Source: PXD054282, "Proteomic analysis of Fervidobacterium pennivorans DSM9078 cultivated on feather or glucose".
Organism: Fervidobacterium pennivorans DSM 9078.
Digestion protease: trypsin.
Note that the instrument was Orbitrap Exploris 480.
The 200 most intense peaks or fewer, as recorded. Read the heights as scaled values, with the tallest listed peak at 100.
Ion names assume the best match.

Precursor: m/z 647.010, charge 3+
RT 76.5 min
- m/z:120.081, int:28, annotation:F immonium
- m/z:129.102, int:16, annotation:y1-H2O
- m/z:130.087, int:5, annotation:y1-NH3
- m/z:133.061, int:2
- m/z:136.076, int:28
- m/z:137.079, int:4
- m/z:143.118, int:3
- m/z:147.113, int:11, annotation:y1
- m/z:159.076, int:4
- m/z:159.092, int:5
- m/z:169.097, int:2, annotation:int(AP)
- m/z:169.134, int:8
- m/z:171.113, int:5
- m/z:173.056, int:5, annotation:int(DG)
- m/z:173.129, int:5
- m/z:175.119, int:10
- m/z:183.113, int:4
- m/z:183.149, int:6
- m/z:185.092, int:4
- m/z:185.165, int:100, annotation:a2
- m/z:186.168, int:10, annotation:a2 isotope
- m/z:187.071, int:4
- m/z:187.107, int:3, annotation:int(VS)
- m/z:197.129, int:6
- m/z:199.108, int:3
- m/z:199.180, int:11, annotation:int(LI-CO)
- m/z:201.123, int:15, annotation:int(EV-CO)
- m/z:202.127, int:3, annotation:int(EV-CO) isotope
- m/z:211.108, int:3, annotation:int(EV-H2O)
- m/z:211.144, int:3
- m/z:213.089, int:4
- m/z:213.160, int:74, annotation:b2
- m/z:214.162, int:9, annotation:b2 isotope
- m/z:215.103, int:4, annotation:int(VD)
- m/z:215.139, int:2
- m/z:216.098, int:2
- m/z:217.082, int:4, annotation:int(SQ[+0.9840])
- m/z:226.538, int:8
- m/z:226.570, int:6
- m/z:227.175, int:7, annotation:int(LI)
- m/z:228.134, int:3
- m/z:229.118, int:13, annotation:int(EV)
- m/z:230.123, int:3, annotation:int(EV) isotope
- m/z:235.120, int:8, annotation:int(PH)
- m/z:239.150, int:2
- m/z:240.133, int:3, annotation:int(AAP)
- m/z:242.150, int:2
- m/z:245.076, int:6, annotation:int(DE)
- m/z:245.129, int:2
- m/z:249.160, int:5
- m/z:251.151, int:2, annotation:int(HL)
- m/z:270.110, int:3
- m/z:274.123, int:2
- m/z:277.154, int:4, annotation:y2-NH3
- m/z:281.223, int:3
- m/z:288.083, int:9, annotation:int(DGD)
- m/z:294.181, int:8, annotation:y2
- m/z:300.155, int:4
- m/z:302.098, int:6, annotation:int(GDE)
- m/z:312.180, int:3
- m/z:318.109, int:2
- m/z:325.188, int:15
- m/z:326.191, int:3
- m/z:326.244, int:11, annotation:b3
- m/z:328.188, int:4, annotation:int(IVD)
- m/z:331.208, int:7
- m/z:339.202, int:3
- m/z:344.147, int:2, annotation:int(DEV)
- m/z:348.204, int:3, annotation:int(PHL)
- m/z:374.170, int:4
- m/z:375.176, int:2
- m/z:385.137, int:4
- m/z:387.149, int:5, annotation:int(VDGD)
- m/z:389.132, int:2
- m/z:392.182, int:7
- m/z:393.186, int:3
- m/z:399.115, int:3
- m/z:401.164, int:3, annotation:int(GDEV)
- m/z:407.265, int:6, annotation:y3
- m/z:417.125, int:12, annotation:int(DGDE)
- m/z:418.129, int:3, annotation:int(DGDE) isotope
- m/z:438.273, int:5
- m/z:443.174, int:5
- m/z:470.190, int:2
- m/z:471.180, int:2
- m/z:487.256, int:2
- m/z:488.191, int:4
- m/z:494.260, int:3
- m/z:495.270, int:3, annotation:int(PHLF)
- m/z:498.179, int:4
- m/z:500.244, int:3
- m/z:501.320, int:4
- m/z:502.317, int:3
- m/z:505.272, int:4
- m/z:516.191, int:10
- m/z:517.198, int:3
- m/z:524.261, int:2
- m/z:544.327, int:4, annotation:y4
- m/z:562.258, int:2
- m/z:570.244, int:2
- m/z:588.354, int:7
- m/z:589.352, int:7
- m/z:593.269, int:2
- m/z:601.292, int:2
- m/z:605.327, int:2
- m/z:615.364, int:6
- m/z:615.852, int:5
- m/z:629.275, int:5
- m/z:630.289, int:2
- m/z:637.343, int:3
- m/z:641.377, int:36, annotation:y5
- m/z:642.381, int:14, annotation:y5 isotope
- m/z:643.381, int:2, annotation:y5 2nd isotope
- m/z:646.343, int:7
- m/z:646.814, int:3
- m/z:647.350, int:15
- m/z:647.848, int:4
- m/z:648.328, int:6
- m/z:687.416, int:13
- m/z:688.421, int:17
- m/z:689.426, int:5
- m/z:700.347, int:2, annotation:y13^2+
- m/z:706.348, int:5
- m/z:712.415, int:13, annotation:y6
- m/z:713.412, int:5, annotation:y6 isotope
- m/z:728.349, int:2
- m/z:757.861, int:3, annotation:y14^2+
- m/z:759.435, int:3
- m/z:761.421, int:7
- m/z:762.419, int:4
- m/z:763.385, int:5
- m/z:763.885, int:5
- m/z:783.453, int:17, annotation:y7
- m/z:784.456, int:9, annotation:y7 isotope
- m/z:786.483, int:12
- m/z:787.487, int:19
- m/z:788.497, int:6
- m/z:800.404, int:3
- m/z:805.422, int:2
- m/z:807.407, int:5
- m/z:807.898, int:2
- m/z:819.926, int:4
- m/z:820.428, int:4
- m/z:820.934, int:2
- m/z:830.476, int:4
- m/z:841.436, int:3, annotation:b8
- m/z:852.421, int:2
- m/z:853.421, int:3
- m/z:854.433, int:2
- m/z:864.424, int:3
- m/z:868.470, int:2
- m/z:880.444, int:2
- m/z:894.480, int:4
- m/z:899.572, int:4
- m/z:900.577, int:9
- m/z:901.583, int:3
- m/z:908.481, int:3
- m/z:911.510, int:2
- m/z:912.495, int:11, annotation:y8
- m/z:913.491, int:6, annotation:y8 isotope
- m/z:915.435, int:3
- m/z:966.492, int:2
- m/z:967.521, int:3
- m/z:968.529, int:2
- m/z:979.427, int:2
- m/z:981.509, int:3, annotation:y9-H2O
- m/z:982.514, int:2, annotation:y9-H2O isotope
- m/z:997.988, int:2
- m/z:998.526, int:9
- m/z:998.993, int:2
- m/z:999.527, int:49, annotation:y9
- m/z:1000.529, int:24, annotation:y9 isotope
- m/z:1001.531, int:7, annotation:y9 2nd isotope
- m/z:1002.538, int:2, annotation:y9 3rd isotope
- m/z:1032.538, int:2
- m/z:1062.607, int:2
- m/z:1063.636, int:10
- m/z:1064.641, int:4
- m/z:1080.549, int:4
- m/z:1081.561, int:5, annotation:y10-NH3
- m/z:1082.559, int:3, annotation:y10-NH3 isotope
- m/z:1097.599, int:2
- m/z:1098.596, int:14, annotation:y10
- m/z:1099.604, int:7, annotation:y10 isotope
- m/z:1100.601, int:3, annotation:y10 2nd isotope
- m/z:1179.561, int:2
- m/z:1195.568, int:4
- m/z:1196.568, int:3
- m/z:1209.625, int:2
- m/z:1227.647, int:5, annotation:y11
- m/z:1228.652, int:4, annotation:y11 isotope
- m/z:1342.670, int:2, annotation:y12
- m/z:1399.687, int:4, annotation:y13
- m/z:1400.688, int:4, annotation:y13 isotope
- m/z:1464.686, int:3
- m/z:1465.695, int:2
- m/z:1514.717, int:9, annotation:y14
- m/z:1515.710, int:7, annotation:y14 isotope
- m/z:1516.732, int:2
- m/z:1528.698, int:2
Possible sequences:
  VLIVDGDEVSQ[+0.9840]AAPHLFK (prob. 0.50)
  VLIVDGDEVSQ[+0.9840]AAPHIFK (prob. 0.50)
These differ only by I and L, which have the same mass.